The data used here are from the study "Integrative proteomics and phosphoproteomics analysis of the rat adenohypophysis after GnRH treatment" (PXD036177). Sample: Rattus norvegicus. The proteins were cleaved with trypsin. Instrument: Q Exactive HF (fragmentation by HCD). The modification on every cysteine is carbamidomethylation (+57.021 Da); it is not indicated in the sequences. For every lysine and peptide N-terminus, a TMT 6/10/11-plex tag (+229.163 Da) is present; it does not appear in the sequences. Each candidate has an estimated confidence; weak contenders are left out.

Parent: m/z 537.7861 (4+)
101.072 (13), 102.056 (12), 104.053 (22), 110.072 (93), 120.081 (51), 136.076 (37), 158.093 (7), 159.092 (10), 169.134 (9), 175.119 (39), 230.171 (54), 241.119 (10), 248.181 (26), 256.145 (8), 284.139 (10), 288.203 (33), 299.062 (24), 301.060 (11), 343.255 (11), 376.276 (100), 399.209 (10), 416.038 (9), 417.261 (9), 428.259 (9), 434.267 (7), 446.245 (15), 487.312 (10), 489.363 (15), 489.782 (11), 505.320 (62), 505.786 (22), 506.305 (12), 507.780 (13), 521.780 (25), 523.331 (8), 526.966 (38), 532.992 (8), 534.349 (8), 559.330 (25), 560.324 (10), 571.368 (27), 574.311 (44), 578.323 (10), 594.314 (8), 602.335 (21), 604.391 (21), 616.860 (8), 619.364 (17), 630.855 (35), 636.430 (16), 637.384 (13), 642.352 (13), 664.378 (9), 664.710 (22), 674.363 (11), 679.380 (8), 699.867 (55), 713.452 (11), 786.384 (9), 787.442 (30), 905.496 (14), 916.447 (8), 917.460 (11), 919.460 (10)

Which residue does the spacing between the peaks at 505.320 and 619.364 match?
gap=114.044; residue=asparagine (N); residue mass=114.043

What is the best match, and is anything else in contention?
1) ESLFQAHIQDMNEK 0.99

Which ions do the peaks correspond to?
  101.072 imm Q
  102.056 imm E
  104.053 imm M
  110.072 imm H
  120.081 imm F
  230.171 cleaved tag
  376.276 y1
  446.245 b2
  487.312 y2-H2O
  505.320 y2
  521.780 b7 2+
  559.330 b3
  578.323 b8 2+
  602.335 y3-NH3
  619.364 y3
  642.352 b9 2+
  699.867 b10 2+
  905.496 b6

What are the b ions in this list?
b2, b3, b6, b7, b8, b9 and b10.

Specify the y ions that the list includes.
y1, y2 and y3.

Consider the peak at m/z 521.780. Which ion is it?
At m/z 521.780: b7 2+, corresponding to the first 7 residues (ESLFQAH), charge 2+.

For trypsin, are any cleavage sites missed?
No missed cleavages.